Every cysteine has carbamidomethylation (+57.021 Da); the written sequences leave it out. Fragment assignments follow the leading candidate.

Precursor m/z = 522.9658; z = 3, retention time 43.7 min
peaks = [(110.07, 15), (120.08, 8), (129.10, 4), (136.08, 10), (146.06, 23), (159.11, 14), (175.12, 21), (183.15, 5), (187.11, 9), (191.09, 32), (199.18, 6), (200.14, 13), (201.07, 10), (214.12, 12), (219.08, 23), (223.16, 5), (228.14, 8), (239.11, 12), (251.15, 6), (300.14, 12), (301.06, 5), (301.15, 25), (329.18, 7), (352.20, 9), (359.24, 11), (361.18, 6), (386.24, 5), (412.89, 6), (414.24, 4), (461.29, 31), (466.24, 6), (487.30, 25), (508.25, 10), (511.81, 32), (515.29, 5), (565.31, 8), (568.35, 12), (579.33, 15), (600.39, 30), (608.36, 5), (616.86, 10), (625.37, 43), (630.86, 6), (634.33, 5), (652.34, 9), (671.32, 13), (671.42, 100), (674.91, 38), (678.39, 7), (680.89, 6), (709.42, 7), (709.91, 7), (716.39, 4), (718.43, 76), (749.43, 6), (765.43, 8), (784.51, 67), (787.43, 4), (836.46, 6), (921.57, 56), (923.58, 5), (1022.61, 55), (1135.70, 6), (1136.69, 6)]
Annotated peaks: 110.07 Imm-H, 159.11 internal-SV-CO, 175.12 y(1), 187.11 internal-SV, 191.09 a(2), 200.14 internal-NI-CO, 201.07 b(2)-H2O, 214.12 internal-VN, 219.08 b(2), 223.16 internal-HI-CO, 228.14 internal-NI, 239.11 internal-TH, 251.15 internal-HI, 300.14 b(3)-H2O, 301.15 internal-SVN, 329.18 internal-NIT, 352.20 internal-ITH, 359.24 y(3), 414.24 internal-SVNI, 461.29 y(8)++, 466.24 internal-NITH, 487.30 y(4), 511.81 y(9)++, 568.35 y(10)++, 600.39 y(5), 616.86 y(11)-NH3++, 625.37 y(11)++, 671.42 y(6), 674.91 y(12)++, 709.42 y(13)-H2O++, 709.91 y(13)-NH3++, 718.43 y(13)++, 784.51 y(7), 921.57 y(8), 1022.61 y(9), 1135.70 y(10)
Peptide candidates: {"MSVNITHIAIQALR": 0.99}
Monoisotopic mass: 1565.8712 Da | Share of listed intensity explained: 80% | Backbone bonds with an ion: 12 of 13 | Source protein: ELMO domain-containing protein 3 (ELMOD3, Q96FG2) | Taxon: Homo sapiens | Order not shown by the fragments: A12-L13

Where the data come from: Derived from Homo sapiens. MS/MS fragmentation: HCD.